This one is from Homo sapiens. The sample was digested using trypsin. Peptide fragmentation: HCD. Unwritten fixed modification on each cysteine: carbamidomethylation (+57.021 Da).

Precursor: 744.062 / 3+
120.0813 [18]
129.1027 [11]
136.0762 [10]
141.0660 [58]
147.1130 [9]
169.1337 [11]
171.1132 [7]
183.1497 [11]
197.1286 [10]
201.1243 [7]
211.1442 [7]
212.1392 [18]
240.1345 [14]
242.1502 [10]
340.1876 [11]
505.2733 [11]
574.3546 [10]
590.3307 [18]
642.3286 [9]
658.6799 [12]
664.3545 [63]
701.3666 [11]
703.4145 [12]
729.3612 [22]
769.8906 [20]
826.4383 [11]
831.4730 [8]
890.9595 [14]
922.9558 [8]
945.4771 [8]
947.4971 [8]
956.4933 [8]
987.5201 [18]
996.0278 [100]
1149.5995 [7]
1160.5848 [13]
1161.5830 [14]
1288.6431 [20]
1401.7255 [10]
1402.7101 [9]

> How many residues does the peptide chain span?
It has 19 residues.

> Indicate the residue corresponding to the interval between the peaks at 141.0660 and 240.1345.
The separation is 99.0685, consistent with valine (V) at residue mass 99.0684.

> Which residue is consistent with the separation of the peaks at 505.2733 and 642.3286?
Taking the difference yields 137.0553, in agreement with histidine (H), residue mass 137.0589.

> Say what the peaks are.
| m/z | ion |
|---|---|
| 505.2733 | y_4+ |
| 642.3286 | y_5+ +H |
| 729.3612 | y_6+ +S |
| 956.4933 | y_8+ +NI |
| 1160.5848 | y_10+ +GF |
| 1288.6431 | y_11+ +Q |
| 1401.7255 | y_12+ +I |
| 701.3666 | y_12++ |
| 769.8906 | y_13++ +H |
| 826.4383 | y_14++ +L |
| 890.9595 | y_15++ +E |
| 947.4971 | y_16++ +L |
| 996.0278 | y_17++ +P |
| 664.3545 | y_17+++ |
| 141.0660 | b_1+ +[+43.0058]-P |
| 240.1345 | b_2+ +V |
| 987.5201 | y_17-NH3++ |
| 212.1392 | a_2+ |
| 169.1337 | VP-CO internal |
| 183.1497 | PL-CO internal |
| 197.1286 | VP internal |
| 201.1243 | IS internal |
| 211.1442 | PL internal |
| 242.1502 | IQ internal |
| 340.1876 | PLE internal |
| 590.3307 | PLELH internal |
| 703.4145 | PLELHI internal |
| 120.0813 | imm. F |
| 1161.5830 | y_10+ isotope |

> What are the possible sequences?
1. [+43.0058]-PVPLELHIQGFNISHTQTR (99%)